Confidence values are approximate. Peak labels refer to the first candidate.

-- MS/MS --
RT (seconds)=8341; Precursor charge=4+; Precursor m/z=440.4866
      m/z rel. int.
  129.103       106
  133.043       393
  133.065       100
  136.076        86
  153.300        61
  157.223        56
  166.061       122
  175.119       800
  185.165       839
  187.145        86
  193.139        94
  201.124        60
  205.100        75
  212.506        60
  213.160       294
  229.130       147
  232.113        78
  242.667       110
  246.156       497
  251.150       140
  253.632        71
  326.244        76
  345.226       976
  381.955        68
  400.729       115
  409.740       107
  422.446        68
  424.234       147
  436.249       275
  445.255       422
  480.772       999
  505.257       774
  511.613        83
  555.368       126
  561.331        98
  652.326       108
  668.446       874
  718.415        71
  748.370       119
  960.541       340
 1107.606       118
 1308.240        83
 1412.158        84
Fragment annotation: y1 +R (175.119); y2 +A (246.156); y3 +V (345.226); y4 +C[Carbamidomethyl] (505.257); y5 +F (652.326); b2 +IH (251.150); b7^2+ (409.740); b8^2+ +A (445.255); b9 +A (960.541); b9^2+ (480.772); b10 +F (1107.606); y2-NH3 (229.130); b7-H2O^2+ (400.729); b8-H2O^2+ (436.249); imm. C(cam) (133.043)
Proposed peptide: IHLRNPSAAFFC[Carbamidomethyl]VAR
Est. probability: 0.99
Chemical formula: C79H123N25O19S
Theoretical neutral mass: 1757.9148 Da
Precursor mass error: +1.4 ppm
Share of listed intensity explained: 60%
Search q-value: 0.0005
Order not shown by the fragments: I1-H2, L3-S7

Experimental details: Protein cleavage by trypsin. Measured on Q Exactive.